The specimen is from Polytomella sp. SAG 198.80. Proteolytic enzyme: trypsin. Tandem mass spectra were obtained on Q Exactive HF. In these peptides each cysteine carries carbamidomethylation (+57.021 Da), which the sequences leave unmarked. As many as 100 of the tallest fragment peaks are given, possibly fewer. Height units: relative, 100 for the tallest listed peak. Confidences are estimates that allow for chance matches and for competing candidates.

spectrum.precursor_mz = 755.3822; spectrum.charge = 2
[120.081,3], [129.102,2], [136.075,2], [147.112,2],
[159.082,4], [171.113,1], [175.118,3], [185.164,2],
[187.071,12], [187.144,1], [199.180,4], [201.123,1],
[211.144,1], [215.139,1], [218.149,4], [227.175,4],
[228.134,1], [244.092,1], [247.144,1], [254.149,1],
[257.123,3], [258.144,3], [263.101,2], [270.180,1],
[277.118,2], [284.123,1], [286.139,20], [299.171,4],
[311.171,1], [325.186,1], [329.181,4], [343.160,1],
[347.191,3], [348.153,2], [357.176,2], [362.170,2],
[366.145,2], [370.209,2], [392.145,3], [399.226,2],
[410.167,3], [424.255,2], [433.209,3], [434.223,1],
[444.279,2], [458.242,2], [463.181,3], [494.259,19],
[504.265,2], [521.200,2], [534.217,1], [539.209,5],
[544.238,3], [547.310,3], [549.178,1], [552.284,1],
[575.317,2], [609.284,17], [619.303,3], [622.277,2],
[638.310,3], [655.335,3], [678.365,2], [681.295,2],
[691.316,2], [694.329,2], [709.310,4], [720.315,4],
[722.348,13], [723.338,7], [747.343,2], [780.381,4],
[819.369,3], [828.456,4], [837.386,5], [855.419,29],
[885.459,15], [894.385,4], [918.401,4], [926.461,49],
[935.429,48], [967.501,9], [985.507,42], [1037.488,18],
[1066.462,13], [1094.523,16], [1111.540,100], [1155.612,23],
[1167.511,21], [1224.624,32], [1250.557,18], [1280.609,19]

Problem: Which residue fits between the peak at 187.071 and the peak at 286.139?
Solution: The residue mass of valine (V) is 99.068, which matches the gap of 99.068.

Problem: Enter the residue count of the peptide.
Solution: 14 residues long.

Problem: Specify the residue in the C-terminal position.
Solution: K (lysine).

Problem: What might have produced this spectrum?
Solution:
- GEVLGQAVFDFEAK (confident)

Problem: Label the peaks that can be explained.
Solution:
y1: 147.112
y2: 218.149
y3: 347.191
y4: 494.259
y5: 609.284
y7: 855.419
y8: 926.461
y10: 1111.540
y11: 1224.624
b2: 187.071
b3: 286.139
b4: 399.226
b7: 655.335
y1-H2O: 129.102
y2-NH3: 201.123
y3-H2O: 329.181
y9-NH3: 1037.488
b7-NH3: 638.310
a3: 258.144
int. LG: 171.113
int. VF: 247.144
int. GQA: 257.123
int. FD: 263.101
int. VLG: 270.180
int. FE: 277.118
int. LGQ: 299.171
int. FEA: 348.153
int. VFD: 362.170
int. LGQA: 370.209
int. DFE: 392.145
int. FDF: 410.167
int. AVFD: 433.209
int. DFEA: 463.181
int. FDFE: 539.209
imm. F: 120.081

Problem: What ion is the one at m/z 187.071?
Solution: The signal at m/z 187.071 is annotated b2: the first 2 residues (GE), charge 1+.